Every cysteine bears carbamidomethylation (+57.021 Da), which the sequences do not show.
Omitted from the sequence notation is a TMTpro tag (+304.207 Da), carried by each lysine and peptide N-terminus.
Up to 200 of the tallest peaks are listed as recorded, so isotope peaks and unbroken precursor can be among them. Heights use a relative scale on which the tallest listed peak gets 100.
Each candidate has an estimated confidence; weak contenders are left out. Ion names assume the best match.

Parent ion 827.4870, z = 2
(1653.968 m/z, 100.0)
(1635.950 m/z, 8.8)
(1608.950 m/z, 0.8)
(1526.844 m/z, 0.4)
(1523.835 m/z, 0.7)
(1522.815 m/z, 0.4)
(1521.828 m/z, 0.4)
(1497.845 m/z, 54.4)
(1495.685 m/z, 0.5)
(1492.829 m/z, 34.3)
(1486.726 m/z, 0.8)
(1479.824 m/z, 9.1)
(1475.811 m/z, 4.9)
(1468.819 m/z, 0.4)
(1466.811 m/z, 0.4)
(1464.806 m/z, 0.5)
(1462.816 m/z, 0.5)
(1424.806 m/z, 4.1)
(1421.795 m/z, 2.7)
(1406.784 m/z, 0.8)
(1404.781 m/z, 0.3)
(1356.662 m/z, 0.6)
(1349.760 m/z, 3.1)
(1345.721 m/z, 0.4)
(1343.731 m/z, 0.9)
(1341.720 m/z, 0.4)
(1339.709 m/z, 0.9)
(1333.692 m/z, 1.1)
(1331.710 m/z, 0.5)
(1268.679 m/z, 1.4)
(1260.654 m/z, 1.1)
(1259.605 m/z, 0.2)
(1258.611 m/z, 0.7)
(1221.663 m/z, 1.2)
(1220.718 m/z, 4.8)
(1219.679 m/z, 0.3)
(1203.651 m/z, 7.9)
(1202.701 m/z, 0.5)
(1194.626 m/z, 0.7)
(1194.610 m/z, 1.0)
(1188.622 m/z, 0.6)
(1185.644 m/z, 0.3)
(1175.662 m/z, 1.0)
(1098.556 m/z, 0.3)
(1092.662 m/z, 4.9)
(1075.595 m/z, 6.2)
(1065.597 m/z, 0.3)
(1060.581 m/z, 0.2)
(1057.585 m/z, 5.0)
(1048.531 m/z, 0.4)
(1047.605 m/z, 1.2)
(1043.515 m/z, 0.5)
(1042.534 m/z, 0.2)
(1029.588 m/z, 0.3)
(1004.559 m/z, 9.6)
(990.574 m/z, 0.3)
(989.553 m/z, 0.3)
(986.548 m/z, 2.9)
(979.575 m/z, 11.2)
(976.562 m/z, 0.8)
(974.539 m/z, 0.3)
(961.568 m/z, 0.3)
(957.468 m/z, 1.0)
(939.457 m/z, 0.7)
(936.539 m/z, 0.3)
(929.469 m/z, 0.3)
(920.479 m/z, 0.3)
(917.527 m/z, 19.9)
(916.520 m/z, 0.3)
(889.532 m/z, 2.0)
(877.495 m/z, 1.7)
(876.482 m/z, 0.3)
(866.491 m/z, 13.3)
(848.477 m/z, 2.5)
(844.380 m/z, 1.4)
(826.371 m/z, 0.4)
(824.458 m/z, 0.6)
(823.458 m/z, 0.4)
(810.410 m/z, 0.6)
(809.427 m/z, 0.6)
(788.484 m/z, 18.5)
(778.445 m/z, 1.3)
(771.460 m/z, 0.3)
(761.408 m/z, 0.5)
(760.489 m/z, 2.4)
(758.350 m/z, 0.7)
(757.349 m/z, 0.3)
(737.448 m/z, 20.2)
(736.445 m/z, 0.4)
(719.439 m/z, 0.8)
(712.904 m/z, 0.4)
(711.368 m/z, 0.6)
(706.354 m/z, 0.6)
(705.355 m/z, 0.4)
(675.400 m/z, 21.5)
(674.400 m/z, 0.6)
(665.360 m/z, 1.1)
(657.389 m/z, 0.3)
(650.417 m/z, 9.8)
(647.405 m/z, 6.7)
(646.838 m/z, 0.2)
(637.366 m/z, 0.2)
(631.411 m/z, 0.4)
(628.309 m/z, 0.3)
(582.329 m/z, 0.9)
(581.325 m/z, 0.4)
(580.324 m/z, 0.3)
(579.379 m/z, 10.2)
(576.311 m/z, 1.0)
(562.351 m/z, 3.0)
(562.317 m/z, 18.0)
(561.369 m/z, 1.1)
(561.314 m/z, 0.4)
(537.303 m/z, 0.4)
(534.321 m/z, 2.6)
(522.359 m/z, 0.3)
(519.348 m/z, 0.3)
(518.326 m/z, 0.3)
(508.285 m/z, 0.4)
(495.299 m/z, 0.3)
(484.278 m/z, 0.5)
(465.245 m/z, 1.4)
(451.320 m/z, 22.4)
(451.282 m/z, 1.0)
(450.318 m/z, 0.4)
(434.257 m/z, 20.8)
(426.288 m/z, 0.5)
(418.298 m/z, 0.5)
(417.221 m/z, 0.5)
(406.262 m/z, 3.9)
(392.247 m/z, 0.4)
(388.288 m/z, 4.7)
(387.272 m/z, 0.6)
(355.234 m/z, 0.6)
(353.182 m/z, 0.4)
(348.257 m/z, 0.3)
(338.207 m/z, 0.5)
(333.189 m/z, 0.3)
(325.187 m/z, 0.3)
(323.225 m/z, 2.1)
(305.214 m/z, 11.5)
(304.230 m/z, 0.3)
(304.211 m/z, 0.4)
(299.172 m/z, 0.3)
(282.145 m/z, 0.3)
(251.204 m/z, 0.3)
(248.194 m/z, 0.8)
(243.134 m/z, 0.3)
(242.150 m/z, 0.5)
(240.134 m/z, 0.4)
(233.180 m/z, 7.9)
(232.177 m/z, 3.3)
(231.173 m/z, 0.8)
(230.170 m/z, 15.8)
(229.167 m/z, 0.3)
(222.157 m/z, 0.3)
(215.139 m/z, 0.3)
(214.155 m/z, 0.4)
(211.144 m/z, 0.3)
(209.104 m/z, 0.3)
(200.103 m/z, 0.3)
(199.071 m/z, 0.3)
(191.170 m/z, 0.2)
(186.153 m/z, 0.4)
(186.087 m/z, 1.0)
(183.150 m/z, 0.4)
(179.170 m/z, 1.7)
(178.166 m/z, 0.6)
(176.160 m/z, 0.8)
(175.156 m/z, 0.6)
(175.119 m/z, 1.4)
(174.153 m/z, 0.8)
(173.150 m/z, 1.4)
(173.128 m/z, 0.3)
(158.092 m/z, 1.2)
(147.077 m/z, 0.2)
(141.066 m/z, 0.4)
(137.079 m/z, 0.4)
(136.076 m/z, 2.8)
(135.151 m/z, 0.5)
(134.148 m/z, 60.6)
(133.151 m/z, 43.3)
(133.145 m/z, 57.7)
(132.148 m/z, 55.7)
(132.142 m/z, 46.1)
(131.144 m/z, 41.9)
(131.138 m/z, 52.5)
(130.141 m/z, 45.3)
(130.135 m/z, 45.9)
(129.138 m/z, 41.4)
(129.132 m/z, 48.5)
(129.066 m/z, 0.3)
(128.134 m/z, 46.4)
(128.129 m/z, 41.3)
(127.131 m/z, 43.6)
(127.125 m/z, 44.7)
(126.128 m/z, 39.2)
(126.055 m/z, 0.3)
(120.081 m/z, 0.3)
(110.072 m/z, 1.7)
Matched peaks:
- y1 +K, 451.320
- y2 +Q, 579.379
- y3 +A, 650.417
- y4 +S, 737.448
- y5 +E, 866.491
- y6 +L, 979.575
- y7 +L, 1092.662
- y8 +Q, 1220.718
- b1 +E, 434.257
- b2 +Q, 562.317
- b3 +L, 675.400
- b4 +L, 788.484
- b5 +E, 917.527
- b6 +S, 1004.559
- b7 +A, 1075.595
- b8 +Q, 1203.651
- y2-H2O, 561.369
- y2-NH3, 562.351
- y4-H2O, 719.439
- y5-H2O, 848.477
- y6-H2O, 961.568
- y8-H2O, 1202.701
- b3-H2O, 657.389
- b4-NH3, 771.460
- b6-H2O, 986.548
- b7-H2O, 1057.585
- b8-H2O, 1185.644
- a1, 406.262
- a2, 534.321
- a3, 647.405
- a4, 760.489
- a5, 889.532
- a6, 976.562
- a7, 1047.605
- a8, 1175.662
- p, 1653.968
- int(AQ), 200.103
- int(QL-CO), 214.155
- int(LE-CO), 215.139
- int(QL), 242.150
- int(LE), 243.134
- int(QLL), 355.234
- int(QLLE), 484.278
- whole tag, 305.214
- tag reporter, 126.128
- tag reporter, 127.125
- tag reporter, 127.131
- tag reporter, 128.129
- tag reporter, 128.134
- tag reporter, 129.132
- tag reporter, 129.138
- tag reporter, 130.135
- tag reporter, 130.141
- tag reporter, 131.138
- tag reporter, 131.144
- tag reporter, 132.142
- tag reporter, 132.148
- tag reporter, 133.145
- tag reporter, 133.151
- tag reporter, 134.148
- tag reporter, 135.151
Sequence: EQLLESAQK (prob. 99%)
Modified residues: only the fixed ones
Chemical formula: C60[13C]14H126N14[15N]4O23
Calculated mass: 1652.9594 Da
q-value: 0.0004
From protein: CAP-Gly domain-containing linker protein 1 isoform X1 (CLIP1, A0A9F5INY3)
Residues: 1060-1068
Species: Python bivittatus
Order not fixed by the main ion series: none

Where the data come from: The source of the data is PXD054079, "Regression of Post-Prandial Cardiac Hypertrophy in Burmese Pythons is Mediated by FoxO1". The sample was sourced from Python bivittatus. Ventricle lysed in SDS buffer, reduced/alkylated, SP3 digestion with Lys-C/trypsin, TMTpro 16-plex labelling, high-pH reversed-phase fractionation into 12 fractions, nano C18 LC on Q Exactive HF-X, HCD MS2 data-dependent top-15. Conditions of this sample: material: heart ventricle tissue; mixed: pooled feeding timepoints (TMT multiplex). Protein digestion was performed with trypsin. The peptides were measured on Q Exactive HF-X. Charge deconvolution was applied to those fragments whose charge was readable.